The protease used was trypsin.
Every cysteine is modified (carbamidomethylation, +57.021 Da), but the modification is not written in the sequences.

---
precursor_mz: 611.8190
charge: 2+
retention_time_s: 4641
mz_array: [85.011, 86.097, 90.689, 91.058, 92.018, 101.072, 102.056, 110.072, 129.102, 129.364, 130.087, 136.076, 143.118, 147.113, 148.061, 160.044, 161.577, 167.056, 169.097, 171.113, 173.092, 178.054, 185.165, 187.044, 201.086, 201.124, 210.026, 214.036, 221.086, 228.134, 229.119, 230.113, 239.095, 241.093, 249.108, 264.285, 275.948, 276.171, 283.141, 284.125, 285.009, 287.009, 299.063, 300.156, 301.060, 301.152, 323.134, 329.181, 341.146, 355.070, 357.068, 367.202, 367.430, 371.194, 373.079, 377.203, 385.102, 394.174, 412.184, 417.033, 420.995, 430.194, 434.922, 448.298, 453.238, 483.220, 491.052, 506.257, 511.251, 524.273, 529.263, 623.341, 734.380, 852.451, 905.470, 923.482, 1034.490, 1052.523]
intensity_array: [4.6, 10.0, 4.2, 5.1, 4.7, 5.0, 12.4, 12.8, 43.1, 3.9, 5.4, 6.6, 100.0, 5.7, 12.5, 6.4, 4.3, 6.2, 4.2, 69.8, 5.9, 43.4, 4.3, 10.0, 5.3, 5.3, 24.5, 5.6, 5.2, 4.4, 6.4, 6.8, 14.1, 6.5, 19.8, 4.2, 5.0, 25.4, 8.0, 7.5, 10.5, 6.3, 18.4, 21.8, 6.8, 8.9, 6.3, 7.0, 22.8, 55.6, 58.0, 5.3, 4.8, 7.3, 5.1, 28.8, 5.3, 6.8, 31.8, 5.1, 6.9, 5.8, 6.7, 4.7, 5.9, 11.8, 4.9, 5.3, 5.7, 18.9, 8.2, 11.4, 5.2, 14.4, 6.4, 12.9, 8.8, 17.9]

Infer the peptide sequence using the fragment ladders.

The precursor, m/z 611.8190 with charge state 2+, has neutral mass 1221.623 Da.

Reading the y ions from the C-terminus, with water plus a proton (19.018) as the start:
y1 148.061: +129.043 = E
y2 249.108: +101.047 = T
y3 377.203: +128.095 = K
y4 524.273: +147.070 = F
y5 623.341: +99.068 = V
y7 852.451: +229.110 = a gap that fits Q + T (order open)
y8 923.482: +71.031 = A
y9 1052.523: +129.041 = E
The whole peptide (MH+) lies 170.11 above the last y ion, matching a gap that fits A + V, or G + L/I (order open)

b ladder as read from the N-terminus, with a proton (1.007) as the base:
b2 171.113: +170.106 = a gap that fits A + V, or G + L/I (order open)
b3 300.156: +129.043 = E
b4 371.194: +71.038 = A

What the steps support is (170.106 Da)EA(229.110 Da)VFKTE; they leave the rest open.

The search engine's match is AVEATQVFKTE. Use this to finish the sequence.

170.106 = AV (calculated 170.106)
229.110 = TQ (calculated 229.106)
Calculated mass 1221.624 Da; observed 1221.623 Da.

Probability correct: 99%
Fragment ions: 148.061: y1, 249.108: y2, 377.203: y3, 524.273: y4, 623.341: y5, 852.451: y7, 923.482: y8, 1052.523: y9, 171.113: b2, 300.156: b3, 371.194: b4, 506.257: y4-H2O, 734.380: y6-NH3, 367.202: y6-H2O^2, 905.470: y8-H2O, 453.238: y8-H2O^2, 143.118: a2, 283.141: internal ATQ-H2O, 301.152: internal ATQ, 329.181: internal TQV, 430.194: internal EATQ, 101.072: immonium Q, 102.056: immonium E